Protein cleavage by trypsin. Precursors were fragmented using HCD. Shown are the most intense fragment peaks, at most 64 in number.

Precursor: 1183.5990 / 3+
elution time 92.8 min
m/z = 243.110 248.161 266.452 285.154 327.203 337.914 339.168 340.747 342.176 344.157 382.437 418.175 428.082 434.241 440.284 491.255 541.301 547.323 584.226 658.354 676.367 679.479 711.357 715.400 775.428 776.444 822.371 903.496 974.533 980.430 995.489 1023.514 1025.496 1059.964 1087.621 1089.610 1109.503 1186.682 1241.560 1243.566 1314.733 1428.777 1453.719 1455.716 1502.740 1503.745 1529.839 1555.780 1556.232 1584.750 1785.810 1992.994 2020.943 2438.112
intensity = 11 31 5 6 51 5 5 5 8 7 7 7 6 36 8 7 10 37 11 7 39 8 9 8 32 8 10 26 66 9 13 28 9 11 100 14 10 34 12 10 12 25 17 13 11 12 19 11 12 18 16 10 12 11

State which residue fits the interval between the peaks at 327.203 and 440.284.
The observed gap, 113.081, agrees with the residue mass of leucine or isoleucine (L/I), 113.084.

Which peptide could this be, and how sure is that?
{"LVNLGC(+57.02)ATGHPSFVMSNSFTNQVLAQVELWTK": 0.99}

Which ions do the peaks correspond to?
1087.621 y(9); 974.533 y(8); 327.203 b(3); 676.367 y(5); 547.323 y(4); 434.241 y(3); 1186.682 y(10); 775.428 y(6); 248.161 y(2); 1023.514 b(10); 903.496 y(7); 1428.777 y(12); 1529.839 y(13); 1584.750 b(15); 1453.719 b(14); 1785.810 b(17); 1314.733 y(11); 243.110 int(NQ); 1109.503 b(21)-17^2; 711.357 b(7)-17; 440.284 b(4); 342.176 int(NQV); 658.354 y(5)-18; 344.157 int(TNQ); 285.154 int(NLG)